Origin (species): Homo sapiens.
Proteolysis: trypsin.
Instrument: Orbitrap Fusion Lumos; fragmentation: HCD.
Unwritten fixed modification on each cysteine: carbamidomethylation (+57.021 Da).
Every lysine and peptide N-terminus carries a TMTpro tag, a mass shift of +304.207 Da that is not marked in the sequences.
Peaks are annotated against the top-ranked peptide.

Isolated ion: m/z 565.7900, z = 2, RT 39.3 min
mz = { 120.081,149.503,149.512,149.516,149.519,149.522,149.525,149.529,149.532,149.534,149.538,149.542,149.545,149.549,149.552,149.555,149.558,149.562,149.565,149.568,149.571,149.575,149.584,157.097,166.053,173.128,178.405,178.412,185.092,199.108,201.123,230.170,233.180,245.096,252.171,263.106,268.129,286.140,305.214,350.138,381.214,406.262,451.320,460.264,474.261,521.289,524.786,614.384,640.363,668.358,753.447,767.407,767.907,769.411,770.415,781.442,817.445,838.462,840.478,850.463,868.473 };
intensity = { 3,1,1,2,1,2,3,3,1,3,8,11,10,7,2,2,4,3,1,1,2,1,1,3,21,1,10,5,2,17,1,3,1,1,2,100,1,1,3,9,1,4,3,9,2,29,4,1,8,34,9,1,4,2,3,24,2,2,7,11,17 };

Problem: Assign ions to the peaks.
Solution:
y(1): 166.053
y(2): 263.106
y(3): 350.138
b(1): 406.262
b(2): 521.289
b(3): 668.358
b(4): 781.442
b(5): 868.473
y(2)-CH4SO: 199.108
y(2)-H2O: 245.096
y(3)-CH4SO: 286.140
b(5)-H2O: 850.463
a(3): 640.363
a(4): 753.447
a(5): 840.478
internal SP-CO: 157.097
internal LS-CO: 173.128
internal SP: 185.092
internal LS: 201.123
imm(F): 120.081
whole tag: 305.214

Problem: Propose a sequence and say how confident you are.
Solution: TDFLSPM(+15.99) 0.99

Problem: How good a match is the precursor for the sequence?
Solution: Calculated m/z 565.7898 implies an error of +0.4 ppm.

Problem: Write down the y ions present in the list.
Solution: y1, y2 and y3.

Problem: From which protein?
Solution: Cytosolic acyl coenzyme A thioester hydrolase (ACOT7, O00154), residues 110 to 116.

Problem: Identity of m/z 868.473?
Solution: mz=868.473; ion=b(5); description=the first 5 residues (TDFLS), charge 1+